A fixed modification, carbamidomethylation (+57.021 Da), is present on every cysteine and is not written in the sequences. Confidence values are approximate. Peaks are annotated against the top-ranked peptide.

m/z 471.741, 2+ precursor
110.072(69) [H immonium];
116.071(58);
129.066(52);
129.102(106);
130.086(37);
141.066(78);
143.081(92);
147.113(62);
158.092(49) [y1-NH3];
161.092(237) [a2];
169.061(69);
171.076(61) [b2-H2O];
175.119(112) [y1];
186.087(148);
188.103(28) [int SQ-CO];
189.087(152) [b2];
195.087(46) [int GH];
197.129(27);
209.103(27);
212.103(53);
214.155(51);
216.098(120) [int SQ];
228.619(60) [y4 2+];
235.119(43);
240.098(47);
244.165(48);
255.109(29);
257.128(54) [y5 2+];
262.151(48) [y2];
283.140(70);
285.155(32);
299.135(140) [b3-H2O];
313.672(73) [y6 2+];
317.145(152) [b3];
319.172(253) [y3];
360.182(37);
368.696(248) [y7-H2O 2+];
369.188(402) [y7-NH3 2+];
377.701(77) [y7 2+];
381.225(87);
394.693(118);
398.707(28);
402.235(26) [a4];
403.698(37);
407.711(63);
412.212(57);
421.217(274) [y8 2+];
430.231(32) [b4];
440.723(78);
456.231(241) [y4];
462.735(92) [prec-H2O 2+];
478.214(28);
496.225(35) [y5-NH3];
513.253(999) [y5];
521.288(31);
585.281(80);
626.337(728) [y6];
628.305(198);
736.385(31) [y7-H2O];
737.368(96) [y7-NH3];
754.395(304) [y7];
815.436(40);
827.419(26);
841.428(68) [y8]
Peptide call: TSQLGHGSR - confident, 99%
Mods: none; Calculated monoisotopic mass: 941.4679 Da; Share of listed intensity explained: 72%; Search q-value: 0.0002; From protein: FOG: RRM domain (A0A0F7ST78); Species: Phaffia rhodozyma; Neutral mass: 941.467 Da

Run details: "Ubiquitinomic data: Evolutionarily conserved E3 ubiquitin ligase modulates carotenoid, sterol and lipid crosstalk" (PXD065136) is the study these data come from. Sampled organism(s): Phaffia rhodozyma. The sample: strain: CBS 6938; genotype: wild type; material: cells; time: 12 h culture; extract: K-ε-GG ubiquitin remnant peptide enrichment. For digestion, trypsin was used. Peptides were fragmented with HCD and the spectra were recorded on Q Exactive HF-X.